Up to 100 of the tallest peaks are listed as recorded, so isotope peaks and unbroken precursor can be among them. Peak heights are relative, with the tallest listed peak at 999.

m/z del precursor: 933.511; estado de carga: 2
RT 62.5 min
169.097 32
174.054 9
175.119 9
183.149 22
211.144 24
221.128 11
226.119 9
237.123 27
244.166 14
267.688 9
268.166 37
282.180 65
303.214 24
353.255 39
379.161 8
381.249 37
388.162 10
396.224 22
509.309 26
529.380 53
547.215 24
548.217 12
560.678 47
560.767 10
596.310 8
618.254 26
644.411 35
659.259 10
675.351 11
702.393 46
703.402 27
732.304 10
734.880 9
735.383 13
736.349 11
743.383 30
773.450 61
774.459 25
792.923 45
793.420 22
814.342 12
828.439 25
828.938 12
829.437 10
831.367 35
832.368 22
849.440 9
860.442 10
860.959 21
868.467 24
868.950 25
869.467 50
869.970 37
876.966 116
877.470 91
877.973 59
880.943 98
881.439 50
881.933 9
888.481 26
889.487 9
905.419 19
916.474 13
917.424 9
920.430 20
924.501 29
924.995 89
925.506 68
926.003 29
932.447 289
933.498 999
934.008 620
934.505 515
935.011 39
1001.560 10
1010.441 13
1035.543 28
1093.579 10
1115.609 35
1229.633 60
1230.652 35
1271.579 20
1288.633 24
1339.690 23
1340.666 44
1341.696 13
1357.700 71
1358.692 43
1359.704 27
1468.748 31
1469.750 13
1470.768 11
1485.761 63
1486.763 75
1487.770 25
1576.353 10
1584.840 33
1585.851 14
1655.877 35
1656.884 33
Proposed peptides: {"LPAVQQNNLDEDLIRK": 0.99}
Modified residues: none | Formula: C80H136N24O27 | Protein: Ubiquitin-like modifier-activating enzyme 1 (UBA1, P22314) | Location: 370-385 | Protein's organism: Homo sapiens
Assigned peaks: 876.966 -> y15^2 | 877.470 -> y15^2 M+1 | 924.995 -> p-NH3^2 | 1486.763 -> y12 M+1 | 1357.700 -> y11 | 282.180 -> b3 | 1485.761 -> y12 | 773.450 -> y6 | 1229.633 -> y10 | 877.973 -> y15^2 M+2 | 529.380 -> y4 | 792.923 -> y13^2 | 1340.666 -> y11-NH3 | 1358.692 -> y11 M+1 | 353.255 -> a4 | 381.249 -> b4 | 268.166 -> int(PAV) | 1115.609 -> y9 | 644.411 -> y5 | 1655.877 -> y14 | 1656.884 -> y14 M+1 | 1584.840 -> y13 | 169.097 -> int(PA) | 1468.748 -> y12-NH3 | 743.383 -> y12^2 | 924.501 -> p-H2O^2 | 1359.704 -> y11 M+2 | 888.481 -> y7 | 509.309 -> b5 | 774.459 -> y6 M+1 | 1487.770 -> y12 M+2 | 828.439 -> y14^2 | 868.467 -> y15-NH3^2 | 303.214 -> y2 | 211.144 -> b2 | 1339.690 -> y11-H2O | 183.149 -> a2 | 396.224 -> int(PAVQ) | 793.420 -> y13^2 M+1 | 1585.851 -> y13 M+1 | 735.383 -> y12-NH3^2 M+1 | 1469.750 -> y12-NH3 M+1 | 828.938 -> y14^2 M+1 | 860.442 -> b15^2 | 829.437 -> y14^2 M+2 | 1001.560 -> y8 | 1093.579 -> b10 | 889.487 -> y7 M+1 | 734.880 -> y12-NH3^2

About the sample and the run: Species: Homo sapiens. Sample details: strain: NB4; material: cells; medium: RPMI-1640; method: label-free nanoLC-MS/MS, Q Exactive, Top10 HCD. Fragmentation method: HCD.